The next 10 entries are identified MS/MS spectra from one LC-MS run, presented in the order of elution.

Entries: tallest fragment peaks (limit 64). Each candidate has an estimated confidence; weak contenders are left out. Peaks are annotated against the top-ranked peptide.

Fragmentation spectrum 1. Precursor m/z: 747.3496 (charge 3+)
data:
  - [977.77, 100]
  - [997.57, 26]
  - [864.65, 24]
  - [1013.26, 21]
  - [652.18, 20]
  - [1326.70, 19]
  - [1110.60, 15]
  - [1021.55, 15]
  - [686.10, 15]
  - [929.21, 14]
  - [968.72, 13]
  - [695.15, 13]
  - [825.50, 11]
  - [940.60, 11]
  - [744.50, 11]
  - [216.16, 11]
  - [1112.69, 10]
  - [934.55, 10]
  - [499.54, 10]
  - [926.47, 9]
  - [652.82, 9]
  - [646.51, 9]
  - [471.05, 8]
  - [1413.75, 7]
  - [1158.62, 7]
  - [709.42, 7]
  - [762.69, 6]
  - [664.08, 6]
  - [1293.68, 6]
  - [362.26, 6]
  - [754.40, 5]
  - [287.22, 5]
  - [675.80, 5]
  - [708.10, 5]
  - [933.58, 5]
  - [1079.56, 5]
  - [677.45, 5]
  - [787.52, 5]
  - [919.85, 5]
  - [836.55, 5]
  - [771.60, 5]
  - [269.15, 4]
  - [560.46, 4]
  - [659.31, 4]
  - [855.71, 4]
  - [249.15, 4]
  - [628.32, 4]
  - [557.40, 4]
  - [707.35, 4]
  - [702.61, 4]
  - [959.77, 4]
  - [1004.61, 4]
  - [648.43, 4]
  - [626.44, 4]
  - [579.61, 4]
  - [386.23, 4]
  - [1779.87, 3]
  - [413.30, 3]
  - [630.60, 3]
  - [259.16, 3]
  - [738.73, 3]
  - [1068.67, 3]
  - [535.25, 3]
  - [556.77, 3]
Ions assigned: {"977.77": "y18^2", "864.65": "y16^2", "1013.26": "y19^2", "652.18": "y18^3", "1326.70": "y12", "1021.55": "y9", "929.21": "y17^2", "968.72": "y18-H2O^2", "940.60": "b18^2", "216.16": "b2", "934.55": "y8", "1413.75": "y13", "1158.62": "y10", "709.42": "y20^3", "664.08": "y12^2", "287.22": "b3", "787.52": "y7", "771.60": "y14^2", "269.15": "b3-H2O", "659.31": "y6", "707.35": "y13^2", "259.16": "a3"}
Proposed peptide: NTAPEGEQSPAHSFQQAVADR (confident)
Explained intensity: 53% | Bond coverage: 14 of 20

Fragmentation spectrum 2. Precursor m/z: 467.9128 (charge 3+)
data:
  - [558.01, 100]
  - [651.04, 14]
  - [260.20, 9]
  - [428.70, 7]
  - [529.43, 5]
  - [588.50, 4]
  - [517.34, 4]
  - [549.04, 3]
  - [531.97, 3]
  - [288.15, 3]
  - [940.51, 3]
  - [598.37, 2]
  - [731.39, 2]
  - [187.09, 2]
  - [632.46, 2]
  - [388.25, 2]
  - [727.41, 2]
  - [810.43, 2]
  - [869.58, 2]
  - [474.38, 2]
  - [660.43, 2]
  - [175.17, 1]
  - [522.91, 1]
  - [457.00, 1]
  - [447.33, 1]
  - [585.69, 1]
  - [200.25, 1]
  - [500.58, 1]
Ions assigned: {"558.01": "y11^2", "651.04": "y12^2", "260.20": "a2", "529.43": "y10^2", "517.34": "y5", "549.04": "y11-H2O^2", "288.15": "b2", "731.39": "y7", "632.46": "y6", "388.25": "y4", "175.17": "y1"}
Proposed peptide: TWGGLRVDEAAAR (confident)
Explained intensity: 80% | Bond coverage: 8 of 12

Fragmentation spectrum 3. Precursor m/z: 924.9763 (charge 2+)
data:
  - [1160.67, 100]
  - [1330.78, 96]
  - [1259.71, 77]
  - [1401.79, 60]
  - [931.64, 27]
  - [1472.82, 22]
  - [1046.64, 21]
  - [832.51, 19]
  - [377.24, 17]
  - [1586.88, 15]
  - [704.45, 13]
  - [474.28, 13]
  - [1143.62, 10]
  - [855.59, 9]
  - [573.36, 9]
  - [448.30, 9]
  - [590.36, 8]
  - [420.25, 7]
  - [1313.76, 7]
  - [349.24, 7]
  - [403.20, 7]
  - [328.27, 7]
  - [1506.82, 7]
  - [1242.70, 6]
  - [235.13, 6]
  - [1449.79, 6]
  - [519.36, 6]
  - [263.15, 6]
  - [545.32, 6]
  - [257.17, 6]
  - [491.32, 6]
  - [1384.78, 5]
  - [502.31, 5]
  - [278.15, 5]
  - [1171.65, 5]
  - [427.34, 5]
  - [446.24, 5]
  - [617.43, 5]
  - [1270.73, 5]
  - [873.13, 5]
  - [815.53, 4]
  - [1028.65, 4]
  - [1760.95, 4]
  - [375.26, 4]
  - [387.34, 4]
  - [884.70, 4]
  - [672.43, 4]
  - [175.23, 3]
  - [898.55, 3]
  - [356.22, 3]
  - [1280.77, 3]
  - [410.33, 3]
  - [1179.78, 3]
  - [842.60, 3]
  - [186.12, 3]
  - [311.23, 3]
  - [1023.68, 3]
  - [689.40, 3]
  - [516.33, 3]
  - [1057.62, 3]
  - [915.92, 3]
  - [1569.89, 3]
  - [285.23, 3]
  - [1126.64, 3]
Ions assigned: {"1160.67": "y10", "1330.78": "y12", "1259.71": "y11", "1401.79": "y13", "931.64": "y8", "1472.82": "y14", "1046.64": "y9", "832.51": "y7", "377.24": "b3", "1586.88": "y15", "704.45": "y6", "1143.62": "y10-NH3", "573.36": "b6-NH3", "448.30": "b4", "590.36": "b6", "420.25": "a4", "1313.76": "y12-NH3", "349.24": "a3", "1242.70": "y11-NH3", "235.13": "a2", "519.36": "b5", "263.15": "b2", "257.17": "y2-NH3", "491.32": "a5", "1384.78": "y13-NH3", "502.31": "b5-NH3", "617.43": "y5", "815.53": "y7-NH3", "1028.65": "y9-H2O", "387.34": "y3", "672.43": "b7-NH3", "175.23": "y1", "689.40": "b7", "516.33": "y4", "1569.89": "y15-NH3"}
Proposed peptide: VYNAAAVNDVQSTELVR (confident)
Explained intensity: 82% | Bond coverage: 14 of 16

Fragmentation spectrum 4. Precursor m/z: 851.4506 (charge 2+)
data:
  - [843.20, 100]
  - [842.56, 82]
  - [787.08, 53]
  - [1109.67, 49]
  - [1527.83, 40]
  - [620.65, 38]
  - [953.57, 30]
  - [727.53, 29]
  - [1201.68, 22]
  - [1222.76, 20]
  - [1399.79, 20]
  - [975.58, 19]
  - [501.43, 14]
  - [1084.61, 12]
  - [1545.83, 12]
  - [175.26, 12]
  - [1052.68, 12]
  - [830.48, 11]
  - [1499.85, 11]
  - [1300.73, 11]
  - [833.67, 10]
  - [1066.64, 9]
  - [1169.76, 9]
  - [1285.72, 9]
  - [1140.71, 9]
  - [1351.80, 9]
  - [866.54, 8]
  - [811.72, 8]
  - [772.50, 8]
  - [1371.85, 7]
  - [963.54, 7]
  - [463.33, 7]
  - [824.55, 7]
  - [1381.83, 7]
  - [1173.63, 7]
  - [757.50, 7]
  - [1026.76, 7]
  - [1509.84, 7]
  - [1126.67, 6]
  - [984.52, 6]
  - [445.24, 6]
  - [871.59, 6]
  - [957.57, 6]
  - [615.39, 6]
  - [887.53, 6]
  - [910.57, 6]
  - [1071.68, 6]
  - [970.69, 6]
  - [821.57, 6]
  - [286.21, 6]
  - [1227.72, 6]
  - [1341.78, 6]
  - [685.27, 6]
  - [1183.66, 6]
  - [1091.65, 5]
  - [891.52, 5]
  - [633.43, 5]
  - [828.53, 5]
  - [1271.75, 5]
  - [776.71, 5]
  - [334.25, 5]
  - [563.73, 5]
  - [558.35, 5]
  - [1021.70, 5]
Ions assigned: {"842.56": "precursor-H2O^2", "787.08": "y14^2", "1109.67": "y10-NH3", "1527.83": "b14", "620.65": "y11^2", "953.57": "y8-NH3", "727.53": "y6", "1201.68": "b11", "1222.76": "y11-NH3", "1399.79": "b13", "975.58": "b9", "501.43": "y4", "175.26": "y1", "1052.68": "y9-NH3", "1499.85": "a14", "1300.73": "b12", "1351.80": "y12-NH3", "866.54": "y7-NH3", "1371.85": "a13", "463.33": "b4", "1381.83": "b13-H2O", "1173.63": "a11", "1509.84": "b14-H2O", "1126.67": "y10", "445.24": "b4-H2O", "957.57": "b9-H2O", "615.39": "b6-H2O", "970.69": "y8", "286.21": "y2-NH3", "1183.66": "b11-H2O", "633.43": "b6", "334.25": "b3", "558.35": "b5-H2O"}
Proposed peptide: EGFELGVSRPEVVQR (confident)
Explained intensity: 64% | Bond coverage: 11 of 14

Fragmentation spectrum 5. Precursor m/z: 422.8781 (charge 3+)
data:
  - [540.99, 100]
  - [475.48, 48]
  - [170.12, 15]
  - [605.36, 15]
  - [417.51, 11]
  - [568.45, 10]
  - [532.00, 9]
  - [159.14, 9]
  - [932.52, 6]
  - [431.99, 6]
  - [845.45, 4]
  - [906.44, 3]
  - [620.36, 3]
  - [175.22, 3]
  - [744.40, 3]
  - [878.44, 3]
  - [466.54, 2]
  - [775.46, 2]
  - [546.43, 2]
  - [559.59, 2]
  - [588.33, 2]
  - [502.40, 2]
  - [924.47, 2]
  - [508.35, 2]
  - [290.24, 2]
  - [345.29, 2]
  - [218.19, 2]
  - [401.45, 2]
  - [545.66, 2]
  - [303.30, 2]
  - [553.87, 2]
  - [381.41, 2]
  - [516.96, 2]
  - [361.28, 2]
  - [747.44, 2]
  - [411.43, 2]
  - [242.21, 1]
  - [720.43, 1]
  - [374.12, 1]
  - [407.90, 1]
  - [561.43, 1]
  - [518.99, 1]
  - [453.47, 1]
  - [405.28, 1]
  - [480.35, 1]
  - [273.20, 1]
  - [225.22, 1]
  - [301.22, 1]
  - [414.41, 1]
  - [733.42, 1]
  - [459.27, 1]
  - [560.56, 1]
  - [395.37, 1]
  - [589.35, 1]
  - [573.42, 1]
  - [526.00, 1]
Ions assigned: {"540.99": "y8^2", "475.48": "y7^2", "605.36": "y4", "532.00": "y8-H2O^2", "159.14": "imm W", "932.52": "y7-NH3", "431.99": "y6^2", "845.45": "y6-NH3", "906.44": "b7", "175.22": "y1", "744.40": "y5-NH3", "466.54": "y7-H2O^2", "588.33": "y4-NH3", "589.35": "y4-NH3 isotope"}
Proposed peptide: WMSTRPFWR (confident)
Explained intensity: 68% | Bond coverage: 6 of 8

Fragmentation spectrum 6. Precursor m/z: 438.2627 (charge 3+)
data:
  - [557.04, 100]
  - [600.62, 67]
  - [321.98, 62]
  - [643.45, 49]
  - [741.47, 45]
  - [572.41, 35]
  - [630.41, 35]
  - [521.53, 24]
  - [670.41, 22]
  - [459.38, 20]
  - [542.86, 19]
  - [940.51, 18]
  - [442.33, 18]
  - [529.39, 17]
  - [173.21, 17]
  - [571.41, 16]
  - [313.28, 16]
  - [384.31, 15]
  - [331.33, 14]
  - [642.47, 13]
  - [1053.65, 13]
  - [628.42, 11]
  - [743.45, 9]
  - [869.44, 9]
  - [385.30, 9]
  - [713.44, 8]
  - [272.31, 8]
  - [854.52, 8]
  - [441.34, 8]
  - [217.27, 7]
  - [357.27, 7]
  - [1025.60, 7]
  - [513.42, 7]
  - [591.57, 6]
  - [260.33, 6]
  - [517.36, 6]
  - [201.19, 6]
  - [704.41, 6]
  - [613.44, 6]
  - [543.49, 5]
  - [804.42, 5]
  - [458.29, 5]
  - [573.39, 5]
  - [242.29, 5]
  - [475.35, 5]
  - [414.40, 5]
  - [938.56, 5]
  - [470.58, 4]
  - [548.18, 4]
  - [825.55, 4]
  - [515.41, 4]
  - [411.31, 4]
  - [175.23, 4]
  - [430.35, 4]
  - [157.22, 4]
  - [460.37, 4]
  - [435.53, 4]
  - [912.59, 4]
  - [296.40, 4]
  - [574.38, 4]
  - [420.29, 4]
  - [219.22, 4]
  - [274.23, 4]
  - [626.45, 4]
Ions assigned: {"600.62": "y10^2", "321.98": "y6^2", "643.45": "y6", "741.47": "b6", "572.41": "y5", "670.41": "b5", "459.38": "y4", "542.86": "y9^2", "442.33": "y4-NH3", "571.41": "b4", "313.28": "y3-H2O", "331.33": "y3", "642.47": "a5", "1053.65": "b9", "854.52": "b7", "441.34": "y4-H2O", "357.27": "a3", "260.33": "y2", "201.19": "a2", "573.39": "y5 isotope", "242.29": "y2-H2O", "460.37": "y4 isotope", "626.45": "y6-NH3"}
Proposed peptide: IDRWVALQAIK (confident)
Explained intensity: 53% | Bond coverage: 8 of 10

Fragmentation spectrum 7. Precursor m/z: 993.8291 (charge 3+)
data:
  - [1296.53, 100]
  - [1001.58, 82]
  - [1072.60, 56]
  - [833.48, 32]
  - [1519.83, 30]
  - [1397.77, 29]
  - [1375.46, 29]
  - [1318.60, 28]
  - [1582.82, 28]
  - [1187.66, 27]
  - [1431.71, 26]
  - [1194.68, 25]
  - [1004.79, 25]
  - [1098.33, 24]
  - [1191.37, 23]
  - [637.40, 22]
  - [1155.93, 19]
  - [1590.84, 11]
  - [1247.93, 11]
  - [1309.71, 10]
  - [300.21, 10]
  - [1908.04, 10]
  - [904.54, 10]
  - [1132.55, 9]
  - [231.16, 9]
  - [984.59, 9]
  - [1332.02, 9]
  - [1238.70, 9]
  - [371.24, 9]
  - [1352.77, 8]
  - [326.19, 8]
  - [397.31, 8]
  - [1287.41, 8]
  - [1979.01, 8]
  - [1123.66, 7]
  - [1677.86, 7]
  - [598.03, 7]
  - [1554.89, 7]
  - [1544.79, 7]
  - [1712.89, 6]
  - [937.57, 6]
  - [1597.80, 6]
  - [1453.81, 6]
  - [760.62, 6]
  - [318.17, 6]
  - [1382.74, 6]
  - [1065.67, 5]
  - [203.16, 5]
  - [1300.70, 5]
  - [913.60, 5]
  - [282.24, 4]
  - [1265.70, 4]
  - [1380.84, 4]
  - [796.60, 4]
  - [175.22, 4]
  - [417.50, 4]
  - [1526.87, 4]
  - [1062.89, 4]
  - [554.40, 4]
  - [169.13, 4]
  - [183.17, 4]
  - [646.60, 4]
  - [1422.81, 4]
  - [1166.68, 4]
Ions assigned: {"1296.53": "y25^2", "1001.58": "y9", "1072.60": "y10", "833.48": "y7", "1397.77": "y13", "1375.46": "y27^2", "1582.82": "b16", "1187.66": "y11", "1098.33": "y21^2", "1191.37": "y23^2", "637.40": "y5", "1155.93": "y22^2", "1247.93": "y24^2", "300.21": "b3-H2O", "1908.04": "b19", "904.54": "y8", "231.16": "b2", "984.59": "y9-NH3", "1332.02": "y26^2", "1238.70": "y24-H2O^2", "371.24": "b4-H2O", "1287.41": "y25-H2O^2", "1979.01": "b20", "1597.80": "y15", "1453.81": "b15", "318.17": "b3", "1382.74": "b14", "203.16": "a2", "1300.70": "y12", "1265.70": "b13-H2O", "1380.84": "y13-NH3", "175.22": "y1", "417.50": "y7^2", "1526.87": "y14", "1062.89": "y20^2", "1166.68": "b12-H2O"}
Proposed peptide: TESAPLADADGRVVAEPIDAPAPVPSYDR (confident)
Explained intensity: 69% | Bond coverage: 19 of 28

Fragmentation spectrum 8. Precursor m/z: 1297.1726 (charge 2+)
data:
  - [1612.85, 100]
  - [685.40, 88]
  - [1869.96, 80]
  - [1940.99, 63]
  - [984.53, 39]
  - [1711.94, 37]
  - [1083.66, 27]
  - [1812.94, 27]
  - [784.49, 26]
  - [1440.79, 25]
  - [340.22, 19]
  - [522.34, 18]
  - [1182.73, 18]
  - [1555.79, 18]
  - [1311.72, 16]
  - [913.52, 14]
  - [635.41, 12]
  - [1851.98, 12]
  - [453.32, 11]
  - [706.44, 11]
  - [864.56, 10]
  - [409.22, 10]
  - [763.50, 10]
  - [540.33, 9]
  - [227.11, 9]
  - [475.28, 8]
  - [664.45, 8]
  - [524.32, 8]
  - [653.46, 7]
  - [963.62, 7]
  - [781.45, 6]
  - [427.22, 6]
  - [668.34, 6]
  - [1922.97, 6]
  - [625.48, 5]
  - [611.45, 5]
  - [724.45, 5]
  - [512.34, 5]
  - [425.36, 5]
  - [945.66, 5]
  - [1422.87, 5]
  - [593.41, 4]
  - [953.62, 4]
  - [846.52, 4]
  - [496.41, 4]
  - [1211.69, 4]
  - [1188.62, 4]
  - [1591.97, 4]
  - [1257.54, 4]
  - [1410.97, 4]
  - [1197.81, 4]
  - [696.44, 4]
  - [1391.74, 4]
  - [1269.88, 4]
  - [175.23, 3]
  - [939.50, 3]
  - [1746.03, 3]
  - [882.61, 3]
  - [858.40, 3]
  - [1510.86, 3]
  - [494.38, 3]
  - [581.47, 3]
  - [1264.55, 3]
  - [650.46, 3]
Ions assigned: {"1612.85": "y16", "685.40": "y7", "1869.96": "y19", "1940.99": "y20", "984.53": "y10", "1711.94": "y17", "1083.66": "y11", "1812.94": "y18", "784.49": "y8", "1440.79": "y14", "522.34": "b5-H2O", "1182.73": "y12", "1555.79": "y15", "1311.72": "y13", "913.52": "y9", "635.41": "b6-H2O", "1851.98": "y19-H2O", "706.44": "b7-H2O", "864.56": "b9-H2O", "409.22": "b4-H2O", "763.50": "b8-H2O", "540.33": "b5", "475.28": "y5", "653.46": "b6", "963.62": "b10-H2O", "781.45": "b8", "427.22": "b4", "668.34": "y7-NH3", "1922.97": "y20-H2O", "625.48": "a6", "724.45": "b7", "512.34": "a5", "1422.87": "y14-H2O", "953.62": "a10", "1591.97": "b16-H2O", "696.44": "a7", "175.23": "y1", "882.61": "b9", "1510.86": "b15", "1264.55": "b13-H2O"}
Proposed peptide: SLPELLAGTVGDEEVVAEVPLGGADR (confident)
Explained intensity: 85% | Bond coverage: 18 of 25

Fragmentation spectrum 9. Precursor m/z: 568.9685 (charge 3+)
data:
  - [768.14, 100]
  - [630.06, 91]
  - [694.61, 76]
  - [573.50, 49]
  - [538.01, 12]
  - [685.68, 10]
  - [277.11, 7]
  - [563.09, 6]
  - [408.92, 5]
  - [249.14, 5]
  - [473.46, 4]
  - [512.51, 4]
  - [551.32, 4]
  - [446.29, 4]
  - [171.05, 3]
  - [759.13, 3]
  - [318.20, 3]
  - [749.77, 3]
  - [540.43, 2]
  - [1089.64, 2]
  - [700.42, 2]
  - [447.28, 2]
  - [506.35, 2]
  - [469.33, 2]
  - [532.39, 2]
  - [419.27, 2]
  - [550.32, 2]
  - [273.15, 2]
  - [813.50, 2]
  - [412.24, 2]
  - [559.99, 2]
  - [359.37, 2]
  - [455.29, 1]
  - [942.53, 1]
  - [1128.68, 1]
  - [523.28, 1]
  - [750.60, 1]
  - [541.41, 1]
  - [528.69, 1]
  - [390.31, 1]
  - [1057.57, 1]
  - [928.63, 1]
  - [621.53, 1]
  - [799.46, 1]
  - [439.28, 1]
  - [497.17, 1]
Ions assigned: {"768.14": "y13^2", "630.06": "y11^2", "694.61": "y12^2", "573.50": "y10^2", "538.01": "y9^2", "685.68": "y12-H2O^2", "563.09": "precursor-H2O^3", "408.92": "y7^2", "473.46": "y8^2", "512.51": "y13^3", "446.29": "y4", "171.05": "b2", "759.13": "y13-H2O^2", "318.20": "b3", "700.42": "y6-NH3"}
Proposed peptide: GLFELAEEVRDLASR (confident)
Explained intensity: 86% | Bond coverage: 8 of 14

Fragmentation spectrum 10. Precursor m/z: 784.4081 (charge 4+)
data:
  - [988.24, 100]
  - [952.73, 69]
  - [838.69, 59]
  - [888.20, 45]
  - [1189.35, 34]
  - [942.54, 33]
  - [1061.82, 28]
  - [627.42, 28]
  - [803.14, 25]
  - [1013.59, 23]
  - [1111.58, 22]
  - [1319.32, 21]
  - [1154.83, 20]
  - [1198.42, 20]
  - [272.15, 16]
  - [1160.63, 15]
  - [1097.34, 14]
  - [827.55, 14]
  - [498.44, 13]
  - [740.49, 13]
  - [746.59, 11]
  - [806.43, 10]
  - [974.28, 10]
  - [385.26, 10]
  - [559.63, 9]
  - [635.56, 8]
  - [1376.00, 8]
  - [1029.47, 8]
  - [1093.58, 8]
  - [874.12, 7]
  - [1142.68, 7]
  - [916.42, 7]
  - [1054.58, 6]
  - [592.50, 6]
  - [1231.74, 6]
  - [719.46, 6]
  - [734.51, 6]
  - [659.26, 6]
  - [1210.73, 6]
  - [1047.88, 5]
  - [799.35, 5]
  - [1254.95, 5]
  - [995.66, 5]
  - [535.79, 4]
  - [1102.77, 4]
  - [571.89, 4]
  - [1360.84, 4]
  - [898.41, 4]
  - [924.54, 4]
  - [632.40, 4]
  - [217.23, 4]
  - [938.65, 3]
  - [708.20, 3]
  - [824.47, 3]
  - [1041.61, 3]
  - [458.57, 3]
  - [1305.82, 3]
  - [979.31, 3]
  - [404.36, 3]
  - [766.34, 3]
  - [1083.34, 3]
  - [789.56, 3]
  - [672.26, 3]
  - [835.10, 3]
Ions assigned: {"988.24": "b18^2", "952.73": "b17^2", "838.69": "b15^2", "888.20": "b16^2", "1189.35": "b22-H2O^2", "942.54": "y8", "1061.82": "b19^2", "627.42": "y5", "803.14": "b14^2", "1013.59": "y9", "1319.32": "b24^2", "1154.83": "b21^2", "1198.42": "b22^2", "272.15": "y2", "1160.63": "y10", "1097.34": "b20^2", "827.55": "y7", "498.44": "y4", "740.49": "y6", "746.59": "b13^2", "385.26": "y3 or b3", "559.63": "b15^3", "635.56": "b17^3", "1376.00": "y25^2 or b25^2", "1142.68": "y10-H2O", "916.42": "b8-H2O", "1231.74": "y11", "995.66": "y9-H2O", "1360.84": "y12", "924.54": "y8-H2O"}
Proposed peptide: LRDYADTVSGREQLAVEAFADSLELIPR (confident)
Explained intensity: 79% | Bond coverage: 13 of 27

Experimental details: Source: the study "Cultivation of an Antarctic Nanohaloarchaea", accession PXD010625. The proteins underwent trypsin digestion. What were the spectra measured on? Orbitrap Fusion Lumos. The fragment scans are low resolution (about ±0.5 m/z).